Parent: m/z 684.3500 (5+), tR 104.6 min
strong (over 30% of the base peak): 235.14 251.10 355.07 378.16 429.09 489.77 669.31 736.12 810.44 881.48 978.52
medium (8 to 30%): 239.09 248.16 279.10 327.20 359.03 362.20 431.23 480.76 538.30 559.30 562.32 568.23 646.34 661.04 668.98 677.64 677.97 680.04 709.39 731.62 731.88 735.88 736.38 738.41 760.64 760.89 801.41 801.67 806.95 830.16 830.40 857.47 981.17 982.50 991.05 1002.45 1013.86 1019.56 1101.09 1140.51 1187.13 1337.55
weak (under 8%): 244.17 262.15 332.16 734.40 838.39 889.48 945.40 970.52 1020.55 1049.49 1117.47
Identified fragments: 248.16: y2 +TK; 362.20: y3 +N; 562.32: y5 +TV; 709.39: y6 +F; 810.44: y7 +T; 881.48: y8 +A; 978.52: y9 +P; 489.77: y9^2+; 738.41: y14^2+; 806.95: y15^2+ +H; 538.30: y15^3+; 857.47: y16^2+ +T; 991.05: y19^2+ +PGL; 661.04: y19^3+; 1019.56: y20^2+ +G; 680.04: y20^3+; 1101.09: y21^2+ +Y; 734.40: y21^3+; 1187.13: y23^2+ +TA; 889.48: y26^3+ +GHV; 1013.86: y29^3+ +VNC[Carbamidomethyl]; 378.16: b3 +VDY; 945.40: b8; 1049.49: b20^2+; 480.76: y9-18^2+; 251.10: internal DY-28; 279.10: internal DY
Interpretation: VDYVNC[Carbamidomethyl]GHVTAYGPGLTHGVVNKPATFTVNTK isolated at M+1 [90%]
Mods: carbamidomethylation on C6
Elemental formula: C152H234N42O46S
Calculated mass: 3415.6983 Da
Explained intensity: 52%
Protein's organism: Homo sapiens
Precursor neutral mass: 3416.714 Da (M+1 peak)
Order not fixed by the main ion series: V1-Y3, V4-C6, G7-H8, T10-A11, P14-L16, G19-V20, V21-K23, T28-V29, T31-K32

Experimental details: The sample was obtained from Homo sapiens. Conditions of this sample: material: saphenous vein tissue; clinical group: varicose vein; extract: 4 M guanidine hydrochloride extract. Fragmentation used: HCD.